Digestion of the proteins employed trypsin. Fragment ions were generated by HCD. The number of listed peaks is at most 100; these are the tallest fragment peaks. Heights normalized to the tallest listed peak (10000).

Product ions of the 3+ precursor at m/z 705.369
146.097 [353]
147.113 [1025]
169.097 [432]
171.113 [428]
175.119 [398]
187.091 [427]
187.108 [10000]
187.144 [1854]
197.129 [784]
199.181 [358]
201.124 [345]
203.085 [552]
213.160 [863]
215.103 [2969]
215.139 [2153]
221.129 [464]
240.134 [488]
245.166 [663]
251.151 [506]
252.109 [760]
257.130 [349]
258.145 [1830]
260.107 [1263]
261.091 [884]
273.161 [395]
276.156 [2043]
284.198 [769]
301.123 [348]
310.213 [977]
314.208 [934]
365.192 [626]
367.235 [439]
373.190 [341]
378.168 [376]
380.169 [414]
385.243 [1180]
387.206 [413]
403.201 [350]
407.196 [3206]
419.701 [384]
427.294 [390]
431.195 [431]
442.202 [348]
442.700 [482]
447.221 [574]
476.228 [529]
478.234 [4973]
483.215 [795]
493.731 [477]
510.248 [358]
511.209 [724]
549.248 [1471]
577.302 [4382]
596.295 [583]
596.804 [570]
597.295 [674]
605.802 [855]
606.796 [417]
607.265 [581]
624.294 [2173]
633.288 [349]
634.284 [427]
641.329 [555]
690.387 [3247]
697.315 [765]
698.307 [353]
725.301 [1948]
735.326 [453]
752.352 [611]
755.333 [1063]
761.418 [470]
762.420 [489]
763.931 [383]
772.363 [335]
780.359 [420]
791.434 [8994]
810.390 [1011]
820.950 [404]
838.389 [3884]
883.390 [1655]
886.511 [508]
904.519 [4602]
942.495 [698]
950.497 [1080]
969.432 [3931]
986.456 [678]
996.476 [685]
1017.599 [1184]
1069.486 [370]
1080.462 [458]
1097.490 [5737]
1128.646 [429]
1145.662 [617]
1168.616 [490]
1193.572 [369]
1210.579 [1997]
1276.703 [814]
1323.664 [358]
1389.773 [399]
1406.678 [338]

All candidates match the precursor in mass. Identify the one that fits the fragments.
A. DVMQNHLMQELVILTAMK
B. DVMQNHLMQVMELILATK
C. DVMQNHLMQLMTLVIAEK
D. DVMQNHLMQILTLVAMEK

D - DVMQNHLMQILTLVAMEK.

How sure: 99%
Identified fragments:
ion	m/z
y1	147.113
y2	276.156
y3	407.196
y4	478.234
y5	577.302
y6	690.387
y7	791.434
y8	904.519
y9	1017.599
y10	1145.662
y11	1276.703
y13^2	763.931
y14^2	820.950
y16^2	950.497
b2	215.103
b6	725.301
b7	838.389
b7^2	419.701
b8	969.432
b9	1097.490
b9^2	549.248
b10	1210.579
b11	1323.664
y2-H2O	258.145
y8-H2O	886.511
b9-NH3	1080.462
a2	187.108
a6	697.315
a7	810.390
a9	1069.486
VA internal	171.113
LT-CO internal	187.144
LT-H2O internal	197.129
AM internal	203.085
LV internal	213.160
LT internal	215.139
HL internal	251.151
NH internal	252.109
MQ internal	260.107
ME internal	261.091
LVA internal	284.198
TLV internal	314.208
NHL internal	365.192
LMQ internal	373.190
QNH internal	380.169
TLVA internal	385.243
LTLV internal	427.294
VAME internal	431.195
HLMQ internal	510.248
MQNH internal	511.209